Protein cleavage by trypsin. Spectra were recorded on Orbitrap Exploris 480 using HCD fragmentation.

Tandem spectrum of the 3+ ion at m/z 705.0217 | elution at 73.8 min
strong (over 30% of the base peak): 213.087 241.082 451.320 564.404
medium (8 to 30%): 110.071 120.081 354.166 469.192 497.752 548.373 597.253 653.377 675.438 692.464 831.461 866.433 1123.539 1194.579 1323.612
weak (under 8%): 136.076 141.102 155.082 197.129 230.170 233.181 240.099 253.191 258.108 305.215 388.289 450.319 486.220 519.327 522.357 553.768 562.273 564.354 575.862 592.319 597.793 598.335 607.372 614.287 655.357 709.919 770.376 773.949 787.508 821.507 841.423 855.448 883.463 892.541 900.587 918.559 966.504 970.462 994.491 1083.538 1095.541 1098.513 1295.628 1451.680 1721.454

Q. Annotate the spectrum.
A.
451.320 → y1 +K[TMTpro]
564.404 → y2 +L
692.464 → y3 +Q
821.507 → y4 +E
892.541 → y5 +A
653.377 → y8++ +RQE
709.919 → y9++ +L
773.949 → y10++ +Q
831.461 → y11++ +D
675.438 → y3-NH3
241.082 → b2-H3PO4
354.166 → b3-H3PO4
469.192 → b4-H3PO4
597.253 → b5-H3PO4
866.433 → b7-H3PO4
994.491 → b8-H3PO4
497.752 → b8-H3PO4++
1123.539 → b9-H3PO4
562.273 → b9-H3PO4++
1194.579 → b10-H3PO4
597.793 → b10-H3PO4++
1323.612 → b11-H3PO4
1451.680 → b12-H3PO4
240.099 → int. QE-H2O
258.108 → int. QE
486.220 → int. ELDQ
305.215 → whole tag

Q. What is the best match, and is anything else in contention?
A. [Acetyl]-S[Phospho]ELDQLRQEAEQLK[TMTpro]
Confidence: near certain, 99%

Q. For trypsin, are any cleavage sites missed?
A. Yes: after R7 (1 in all).